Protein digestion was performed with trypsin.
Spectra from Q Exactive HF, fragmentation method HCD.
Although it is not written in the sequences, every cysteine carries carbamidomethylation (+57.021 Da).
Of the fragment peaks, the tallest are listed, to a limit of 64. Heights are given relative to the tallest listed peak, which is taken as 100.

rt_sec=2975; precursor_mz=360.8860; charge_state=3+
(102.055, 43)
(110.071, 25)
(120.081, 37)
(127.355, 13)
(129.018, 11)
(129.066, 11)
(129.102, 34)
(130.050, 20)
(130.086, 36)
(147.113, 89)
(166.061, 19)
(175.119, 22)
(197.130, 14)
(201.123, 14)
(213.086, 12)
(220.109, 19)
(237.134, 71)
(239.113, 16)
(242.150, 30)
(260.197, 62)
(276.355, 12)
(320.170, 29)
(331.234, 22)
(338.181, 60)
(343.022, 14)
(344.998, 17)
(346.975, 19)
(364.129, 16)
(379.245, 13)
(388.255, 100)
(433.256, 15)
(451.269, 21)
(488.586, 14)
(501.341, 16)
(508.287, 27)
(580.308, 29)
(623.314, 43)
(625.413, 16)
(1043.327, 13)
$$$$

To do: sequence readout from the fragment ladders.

Neutral precursor mass: 1079.636 Da, from m/z 360.8860 at charge 3+.

y ladder, read from the C-terminal end, beginning with water plus a proton (19.018):
y1 147.113: +128.095 = K
y2 260.197: +113.084 = L/I
y3 331.234: +71.037 = A
y4 388.255: +57.021 = G
y5 501.341: +113.086 = L/I
From the end of the y ladder to the whole peptide (MH+): 579.30 = an unresolved gap

b-ion ladder, read starting at the N-terminus, from a single proton (1.007):
b2 237.134: +236.127 = possibly H + V (order not shown)
b3 338.181: +101.047 = T
b4 451.269: +113.088 = L/I
b5 580.308: +129.039 = E

Together the steps give [236.127 Da]TLELGALK, with each open stretch written as its mass. Leu and Ile weigh the same, so both are written L.

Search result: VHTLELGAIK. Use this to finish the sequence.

Gap 236.127 -> VH (236.127)
Peptide mass: 1079.634 Da (calculated).

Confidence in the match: 99%
Assignments:
* 147.113 = y1 +K
* 260.197 = y2 +I
* 331.234 = y3 +A
* 388.255 = y4 +G
* 501.341 = y5 +L
* 237.134 = b2 +VH
* 338.181 = b3 +T
* 451.269 = b4 +L
* 580.308 = b5 +E
* 129.102 = y1-H2O
* 130.086 = y1-NH3
* 320.170 = b3-H2O
* 433.256 = b4-H2O
* 129.066 = int(GA)
* 239.113 = int(HT)
* 242.150 = int(LGA)
* 102.055 = immonium E
* 110.071 = immonium H